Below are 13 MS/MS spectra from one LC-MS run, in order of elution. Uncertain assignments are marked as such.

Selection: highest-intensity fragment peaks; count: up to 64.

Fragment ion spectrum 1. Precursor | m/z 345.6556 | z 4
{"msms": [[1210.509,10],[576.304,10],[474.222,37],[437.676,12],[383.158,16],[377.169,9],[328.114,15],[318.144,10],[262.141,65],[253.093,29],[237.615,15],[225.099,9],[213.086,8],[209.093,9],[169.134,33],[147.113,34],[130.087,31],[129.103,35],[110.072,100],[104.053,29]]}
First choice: LMDHGQSHPDDK, probability 0.90
Explained peaks: 104.053 -> imm M, 110.072 -> imm H, 129.103 -> y1-H2O, 130.087 -> y1-NH3, 147.113 -> y1, 213.086 -> int(PD), 225.099 -> int(SH), 237.615 -> y4^2+, 253.093 -> int(DH), 262.141 -> y2, 328.114 -> int(PDD), 377.169 -> y3, 474.222 -> y4

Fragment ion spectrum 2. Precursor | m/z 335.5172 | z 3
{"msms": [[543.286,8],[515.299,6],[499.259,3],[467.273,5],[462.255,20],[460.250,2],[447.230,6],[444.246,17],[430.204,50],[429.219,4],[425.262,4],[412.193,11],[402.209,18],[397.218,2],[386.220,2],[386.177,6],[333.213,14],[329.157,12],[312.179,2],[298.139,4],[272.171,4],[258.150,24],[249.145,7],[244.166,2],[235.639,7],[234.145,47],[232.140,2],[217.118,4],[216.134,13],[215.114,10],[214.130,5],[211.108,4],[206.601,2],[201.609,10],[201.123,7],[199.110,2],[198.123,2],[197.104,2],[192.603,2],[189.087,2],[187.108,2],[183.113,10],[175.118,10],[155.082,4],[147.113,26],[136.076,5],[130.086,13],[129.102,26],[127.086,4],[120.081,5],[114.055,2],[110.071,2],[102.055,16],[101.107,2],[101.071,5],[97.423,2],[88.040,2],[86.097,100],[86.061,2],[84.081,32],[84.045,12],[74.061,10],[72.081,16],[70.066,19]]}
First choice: GRDTIEVSK, probability 0.99
Explained peaks: 72.081 -> imm V, 74.061 -> y1^2+, 84.045 -> imm E-H2O, 84.081 -> imm K-NH3, 86.097 -> imm L/I, 88.040 -> imm D, 101.107 -> imm K, 102.055 -> imm E, 129.102 -> y1-H2O, 130.086 -> y1-NH3, 147.113 -> y1, 187.108 -> int(VS), 197.104 -> b2-NH3, 206.601 -> b4-H2O^2+, 214.130 -> b2, 216.134 -> y2-H2O, 217.118 -> y2-NH3, 234.145 -> y2, 329.157 -> b3, 333.213 -> y3, 402.209 -> a4, 412.193 -> b4-H2O, 430.204 -> b4, 444.246 -> y4-H2O, 462.255 -> y4, 543.286 -> b5

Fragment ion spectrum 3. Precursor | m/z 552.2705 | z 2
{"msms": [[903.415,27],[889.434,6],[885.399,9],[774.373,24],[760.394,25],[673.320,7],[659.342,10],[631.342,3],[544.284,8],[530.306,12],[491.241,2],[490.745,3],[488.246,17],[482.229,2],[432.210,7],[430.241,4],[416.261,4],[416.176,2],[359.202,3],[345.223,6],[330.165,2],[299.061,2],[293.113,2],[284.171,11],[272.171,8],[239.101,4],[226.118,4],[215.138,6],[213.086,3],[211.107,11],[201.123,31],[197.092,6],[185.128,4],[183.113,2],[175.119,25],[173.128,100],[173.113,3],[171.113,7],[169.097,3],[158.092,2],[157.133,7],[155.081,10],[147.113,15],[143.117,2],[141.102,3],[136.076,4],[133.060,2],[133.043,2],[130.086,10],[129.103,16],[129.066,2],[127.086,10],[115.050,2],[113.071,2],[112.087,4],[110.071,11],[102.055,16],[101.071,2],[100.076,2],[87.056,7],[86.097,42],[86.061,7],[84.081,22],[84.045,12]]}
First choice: LSEAEDNVAR, probability 0.90
Explained peaks: 84.045 -> imm E-H2O, 86.097 -> imm L/I, 87.056 -> imm N, 102.055 -> imm E, 112.087 -> imm R-NH3, 143.117 -> int(VA-CO), 158.092 -> y1-NH3, 171.113 -> int(VA), 173.128 -> a2, 175.119 -> y1, 183.113 -> b2-H2O, 201.123 -> b2, 330.165 -> b3, 345.223 -> y3, 774.373 -> y7, 885.399 -> y8-H2O, 903.415 -> y8

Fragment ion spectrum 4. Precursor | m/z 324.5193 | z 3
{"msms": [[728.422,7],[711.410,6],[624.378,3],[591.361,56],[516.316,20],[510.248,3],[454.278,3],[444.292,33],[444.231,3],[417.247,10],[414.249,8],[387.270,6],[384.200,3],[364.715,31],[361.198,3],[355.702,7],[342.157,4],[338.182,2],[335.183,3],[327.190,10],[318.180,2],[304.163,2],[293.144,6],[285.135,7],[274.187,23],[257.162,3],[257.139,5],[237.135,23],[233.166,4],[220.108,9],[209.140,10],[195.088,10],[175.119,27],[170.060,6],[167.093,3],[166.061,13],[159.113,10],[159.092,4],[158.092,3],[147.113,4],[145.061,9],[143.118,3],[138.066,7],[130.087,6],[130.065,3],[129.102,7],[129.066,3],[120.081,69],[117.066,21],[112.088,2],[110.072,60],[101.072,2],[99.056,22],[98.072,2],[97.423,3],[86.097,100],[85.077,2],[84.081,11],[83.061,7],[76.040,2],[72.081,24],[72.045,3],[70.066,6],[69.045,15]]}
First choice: GSVHFGLVR, probability 0.99
Explained peaks: 72.081 -> imm V, 86.097 -> imm L/I, 110.072 -> imm H, 112.088 -> imm R-NH3, 117.066 -> a2, 120.081 -> imm F, 145.061 -> b2, 158.092 -> y1-NH3, 175.119 -> y1, 209.140 -> int(VH-CO), 237.135 -> int(VH), 257.139 -> int(HF-CO), 257.162 -> y2-NH3, 274.187 -> y2, 285.135 -> int(HF), 293.144 -> b6^2+, 318.180 -> int(FGL), 342.157 -> int(HFG), 364.715 -> y6^2+, 384.200 -> int(VHF), 387.270 -> y3, 414.249 -> y7^2+, 417.247 -> int(FGLV), 444.292 -> y4, 510.248 -> b5-H2O, 591.361 -> y5, 728.422 -> y6

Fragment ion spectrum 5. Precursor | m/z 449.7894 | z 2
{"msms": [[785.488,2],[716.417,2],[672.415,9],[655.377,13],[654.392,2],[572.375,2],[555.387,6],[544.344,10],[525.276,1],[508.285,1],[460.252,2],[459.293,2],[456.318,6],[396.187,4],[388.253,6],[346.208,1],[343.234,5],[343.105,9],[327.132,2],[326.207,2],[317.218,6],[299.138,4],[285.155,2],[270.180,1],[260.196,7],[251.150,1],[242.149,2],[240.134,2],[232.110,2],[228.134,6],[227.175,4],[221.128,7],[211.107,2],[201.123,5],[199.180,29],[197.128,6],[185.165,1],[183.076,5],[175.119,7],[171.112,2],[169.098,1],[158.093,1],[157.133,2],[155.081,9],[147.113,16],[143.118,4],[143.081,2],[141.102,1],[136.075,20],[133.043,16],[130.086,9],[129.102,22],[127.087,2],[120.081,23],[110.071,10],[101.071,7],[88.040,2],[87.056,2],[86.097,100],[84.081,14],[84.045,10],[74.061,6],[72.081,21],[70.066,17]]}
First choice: LLQGVAGLK, probability 0.99
Explained peaks: 72.081 -> imm V, 84.045 -> imm Q-NH3, 84.081 -> imm K-NH3, 86.097 -> imm L/I, 101.071 -> imm Q, 129.102 -> y1-H2O, 130.086 -> y1-NH3, 143.118 -> int(VA-CO), 147.113 -> y1, 171.112 -> int(VA), 199.180 -> a2, 227.175 -> b2, 228.134 -> int(GVA), 242.149 -> int(LQ), 260.196 -> y2, 285.155 -> int(QGV), 317.218 -> y3, 388.253 -> y4, 544.344 -> y6, 655.377 -> y7-NH3, 785.488 -> y8

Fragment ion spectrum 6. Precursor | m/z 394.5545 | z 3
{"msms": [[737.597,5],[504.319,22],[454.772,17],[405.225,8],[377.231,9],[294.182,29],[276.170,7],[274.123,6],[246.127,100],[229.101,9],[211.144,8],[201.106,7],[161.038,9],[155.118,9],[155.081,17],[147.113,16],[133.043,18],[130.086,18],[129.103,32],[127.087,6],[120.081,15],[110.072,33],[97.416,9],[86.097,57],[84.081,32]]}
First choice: C(+57.02)LPGLHPIFK, probability 0.90
Explained peaks: 84.081 -> imm K-NH3, 86.097 -> imm L/I, 110.072 -> imm H, 120.081 -> imm F, 127.087 -> int(PG-CO), 129.103 -> y1-H2O, 130.086 -> y1-NH3, 133.043 -> a1, 147.113 -> y1, 155.081 -> int(PG), 211.144 -> int(LP), 246.127 -> a2, 274.123 -> b2, 276.170 -> y2-H2O, 294.182 -> y2, 405.225 -> int(PGLH), 454.772 -> y8^2+, 504.319 -> y4

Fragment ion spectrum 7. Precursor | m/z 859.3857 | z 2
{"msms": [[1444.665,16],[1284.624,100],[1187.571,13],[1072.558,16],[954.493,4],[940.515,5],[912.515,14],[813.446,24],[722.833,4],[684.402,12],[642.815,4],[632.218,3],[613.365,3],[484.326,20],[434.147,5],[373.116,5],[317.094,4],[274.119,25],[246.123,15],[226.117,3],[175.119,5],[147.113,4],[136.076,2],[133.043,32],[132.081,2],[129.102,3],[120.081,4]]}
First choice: SWC(+57.02)PDC(+57.02)VEAEPVIR, probability 0.99
Explained peaks: 133.043 -> imm C(cam), 175.119 -> y1, 246.123 -> a2, 274.119 -> b2, 373.116 -> int(C(+57.02)PD), 434.147 -> b3, 484.326 -> y4, 613.365 -> y5, 642.815 -> y11^2+, 684.402 -> y6, 722.833 -> y12^2+, 813.446 -> y7, 912.515 -> y8, 1187.571 -> y10, 1284.624 -> y11, 1444.665 -> y12

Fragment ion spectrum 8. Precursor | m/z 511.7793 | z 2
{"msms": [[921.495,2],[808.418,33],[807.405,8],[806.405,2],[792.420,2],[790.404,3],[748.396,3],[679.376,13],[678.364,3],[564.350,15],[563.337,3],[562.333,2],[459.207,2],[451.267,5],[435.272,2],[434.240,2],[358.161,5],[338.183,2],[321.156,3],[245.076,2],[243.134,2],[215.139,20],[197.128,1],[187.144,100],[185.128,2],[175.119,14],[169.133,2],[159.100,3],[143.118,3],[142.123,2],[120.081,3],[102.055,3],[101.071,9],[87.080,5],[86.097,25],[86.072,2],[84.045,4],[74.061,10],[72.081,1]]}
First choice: TLYEVLER, probability 0.80 or another sequence or form, probability 0.20
Explained peaks: 72.081 -> imm V, 74.061 -> a1, 84.045 -> imm E-H2O, 86.097 -> imm L/I, 102.055 -> imm E, 175.119 -> y1, 187.144 -> a2, 197.128 -> b2-H2O, 215.139 -> b2, 243.134 -> int(LE), 790.404 -> y6-H2O, 808.418 -> y6, 921.495 -> y7

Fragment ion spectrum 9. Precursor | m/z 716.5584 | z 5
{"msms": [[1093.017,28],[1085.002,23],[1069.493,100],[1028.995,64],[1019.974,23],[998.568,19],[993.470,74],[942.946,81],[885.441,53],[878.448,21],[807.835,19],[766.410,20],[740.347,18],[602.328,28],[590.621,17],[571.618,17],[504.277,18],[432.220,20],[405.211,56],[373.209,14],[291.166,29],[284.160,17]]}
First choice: VLDGMTVVHSIELQATDGHDRPLTDC(+57.02)TIVNSGK, probability 0.90
Explained peaks: 291.166 -> y3, 405.211 -> y4, 504.277 -> y5, 571.618 -> y15^3+, 590.621 -> y16^3+, 878.448 -> y8, 885.441 -> y16^2+, 942.946 -> y17^2+, 993.470 -> y9, 1019.974 -> y19-H2O^2+, 1028.995 -> y19^2+, 1093.017 -> y20^2+

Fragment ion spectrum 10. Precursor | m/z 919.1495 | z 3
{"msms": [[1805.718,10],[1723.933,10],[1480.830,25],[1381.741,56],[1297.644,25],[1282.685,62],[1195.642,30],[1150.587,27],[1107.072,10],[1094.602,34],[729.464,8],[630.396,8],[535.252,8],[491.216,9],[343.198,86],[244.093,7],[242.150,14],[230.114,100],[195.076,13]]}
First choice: TQLISDGGIFDQVVSTGGGGHVQLLTR, probability 0.90
Explained peaks: 230.114 -> b2, 242.150 -> int(QL), 244.093 -> int(DQ), 343.198 -> b3, 630.396 -> y5, 729.464 -> y6, 1094.602 -> y11, 1107.072 -> y22^2+, 1150.587 -> y23^2+, 1195.642 -> y12, 1282.685 -> y13, 1381.741 -> y14, 1480.830 -> y15, 1723.933 -> y17

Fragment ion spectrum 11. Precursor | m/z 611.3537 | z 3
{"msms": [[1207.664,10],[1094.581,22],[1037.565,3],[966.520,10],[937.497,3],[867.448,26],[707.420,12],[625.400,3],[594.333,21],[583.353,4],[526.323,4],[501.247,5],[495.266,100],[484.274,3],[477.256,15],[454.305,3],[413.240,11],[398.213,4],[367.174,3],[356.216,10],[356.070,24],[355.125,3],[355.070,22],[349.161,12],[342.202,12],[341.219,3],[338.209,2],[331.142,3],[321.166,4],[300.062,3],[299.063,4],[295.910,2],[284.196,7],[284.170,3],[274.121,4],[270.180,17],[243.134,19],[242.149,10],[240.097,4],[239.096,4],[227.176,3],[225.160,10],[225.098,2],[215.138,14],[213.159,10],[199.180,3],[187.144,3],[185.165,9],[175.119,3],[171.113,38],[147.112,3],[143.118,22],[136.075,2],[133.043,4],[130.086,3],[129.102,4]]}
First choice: VAVLEILGAVC(+57.02)LVPGGHK, probability 0.99
Explained peaks: 129.102 -> y1-H2O, 130.086 -> y1-NH3, 133.043 -> imm C(cam), 143.118 -> a2, 147.112 -> y1, 171.113 -> b2, 185.165 -> int(VL-CO), 199.180 -> int(IL-CO), 213.159 -> int(VL), 215.138 -> int(LE-CO), 227.176 -> int(IL), 242.149 -> int(LGA), 243.134 -> int(LE), 270.180 -> b3, 274.121 -> int(C(+57.02)L), 284.170 -> y2, 284.196 -> int(AVL), 331.142 -> int(AVC(+57.02)), 338.209 -> int(LEI-H2O), 341.219 -> int(LGAV), 342.202 -> int(VLE), 349.161 -> int(PGGH), 356.216 -> int(LEI), 398.213 -> y4, 413.240 -> int(AVLE), 495.266 -> y5, 594.333 -> y6, 625.400 -> b6, 707.420 -> y7, 867.448 -> y8, 966.520 -> y9, 1037.565 -> y10, 1094.581 -> y11, 1207.664 -> y12

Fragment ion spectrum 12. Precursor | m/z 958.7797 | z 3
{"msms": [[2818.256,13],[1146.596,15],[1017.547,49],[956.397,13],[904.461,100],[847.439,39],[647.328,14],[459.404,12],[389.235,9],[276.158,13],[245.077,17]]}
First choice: YGESYLDQILNGMDEELGSLEELEK, probability 0.90
Explained peaks: 245.077 -> int(DE), 276.158 -> y2, 389.235 -> y3, 647.328 -> y5, 847.439 -> y7, 904.461 -> y8, 956.397 -> b8, 1017.547 -> y9, 1146.596 -> y10

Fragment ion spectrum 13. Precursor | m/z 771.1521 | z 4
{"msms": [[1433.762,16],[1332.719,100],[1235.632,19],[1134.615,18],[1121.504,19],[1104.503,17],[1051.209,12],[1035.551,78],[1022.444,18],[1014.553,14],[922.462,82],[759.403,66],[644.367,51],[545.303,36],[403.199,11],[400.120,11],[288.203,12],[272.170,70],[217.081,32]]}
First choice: SELSSNFEQVILGLMTPTVLYDVQELR, probability 0.90
Explained peaks: 217.081 -> b2, 288.203 -> y2, 403.199 -> int(GLMT), 545.303 -> y4, 644.367 -> y5, 759.403 -> y6, 922.462 -> y7, 1022.444 -> b9, 1035.551 -> y8, 1121.504 -> b10, 1134.615 -> y9, 1332.719 -> y11, 1433.762 -> y12

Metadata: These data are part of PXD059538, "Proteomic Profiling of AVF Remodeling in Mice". Sample source (organism): Mus musculus. Conditions of this sample: material: inferior vena cava tissue; time: postoperative day 7. Digestion protease: trypsin. Instrument for these spectra: Q Exactive HF.